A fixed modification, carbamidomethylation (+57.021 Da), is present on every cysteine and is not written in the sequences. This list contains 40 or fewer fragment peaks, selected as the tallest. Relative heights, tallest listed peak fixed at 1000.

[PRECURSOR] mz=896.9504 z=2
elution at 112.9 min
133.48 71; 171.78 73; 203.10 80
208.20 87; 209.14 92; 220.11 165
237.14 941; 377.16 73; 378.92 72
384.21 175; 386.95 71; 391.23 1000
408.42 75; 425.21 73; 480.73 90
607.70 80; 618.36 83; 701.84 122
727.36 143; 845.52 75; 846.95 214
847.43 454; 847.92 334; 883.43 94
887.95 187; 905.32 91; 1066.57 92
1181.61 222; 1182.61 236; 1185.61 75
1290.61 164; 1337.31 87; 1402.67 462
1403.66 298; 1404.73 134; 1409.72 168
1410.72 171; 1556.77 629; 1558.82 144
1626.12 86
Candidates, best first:
#1 VHFK[+100.0160]DGVYENIPFK 0.90
Molecular formula: C85H121N19O24 | Error: +1.7 ppm | Matched intensity: 66% | Bond coverage: 8 of 13 | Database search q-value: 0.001 | Protein: Cytochrome c oxidase subunit 8, mitochondrial (COX8, P04039) | Residues whose order the peaks leave open: G6-V7, Y8-E9, N10-I11, P12-K14
Peak labels: y3 = 391.23 | y5 = 618.36 | y9 = 1066.57 | y10 = 1181.61 | y11 = 1409.72 | y12 = 1556.77 | y13(2+) = 847.43 | b2 = 237.14 | b3 = 384.21 | b5 = 727.36 | b7 = 883.43 | b11 = 1402.67 | b11(2+) = 701.84 | a2 = 209.14 | parent-H2O(2+) = 887.95 | y10 13C = 1182.61 | y11 13C = 1410.72

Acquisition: Source organism: Saccharomyces cerevisiae. Sample details: material: mitochondria (mitoplasts); genotype: wild type; extract: anti-succinyllysine enrichment. The proteins had been digested by trypsin. Recorded with HCD fragmentation (instrument: LTQ Orbitrap Elite).